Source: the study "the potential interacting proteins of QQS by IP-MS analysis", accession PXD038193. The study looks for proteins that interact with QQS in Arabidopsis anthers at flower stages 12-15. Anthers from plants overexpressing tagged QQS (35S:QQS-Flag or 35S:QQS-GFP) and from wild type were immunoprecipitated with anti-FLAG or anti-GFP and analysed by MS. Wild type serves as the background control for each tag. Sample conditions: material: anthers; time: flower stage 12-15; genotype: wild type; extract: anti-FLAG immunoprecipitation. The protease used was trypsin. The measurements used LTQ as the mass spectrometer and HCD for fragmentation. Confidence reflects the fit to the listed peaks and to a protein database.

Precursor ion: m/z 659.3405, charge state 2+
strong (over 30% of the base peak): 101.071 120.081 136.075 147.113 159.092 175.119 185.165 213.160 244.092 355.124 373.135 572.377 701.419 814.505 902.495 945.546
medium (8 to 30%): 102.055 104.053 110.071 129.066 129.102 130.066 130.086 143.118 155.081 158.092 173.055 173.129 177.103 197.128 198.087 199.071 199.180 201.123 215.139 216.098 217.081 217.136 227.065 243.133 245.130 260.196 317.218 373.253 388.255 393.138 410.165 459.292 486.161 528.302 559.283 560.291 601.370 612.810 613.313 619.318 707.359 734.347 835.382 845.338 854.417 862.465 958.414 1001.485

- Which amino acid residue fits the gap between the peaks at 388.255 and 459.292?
  The gap amounts to 71.037; the matching residue is alanine (A) at residue mass 71.037.

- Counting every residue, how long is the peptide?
  12 residues.

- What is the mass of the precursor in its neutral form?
  The expression (m/z − 1.00728) × 2 evaluates to 1316.666 Da.

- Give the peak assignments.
  147.113 [y1]; 260.196 [y2]; 317.218 [y3]; 388.255 [y4]; 459.292 [y5]; 572.377 [y6]; 701.419 [y7]; 814.505 [y8]; 945.546 [y9]; 373.135 [b3]; 129.102 [y1-H2O]; 130.086 [y1-NH3]; 528.302 [y10-H2O(2+)]; 227.065 [b2-H2O]; 355.124 [b3-H2O]; 486.161 [b4-H2O]; 102.055 [a1]; 217.081 [a2]; 101.071 [imm(Q)]; 104.053 [imm(M)]

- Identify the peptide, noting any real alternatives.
  1) EDQMLELAAGLK - 0.99

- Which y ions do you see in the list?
  y1, y2, y3, y4, y5, y6, y7, y8 and y9.

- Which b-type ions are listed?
  b3.

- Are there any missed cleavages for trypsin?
  It has none.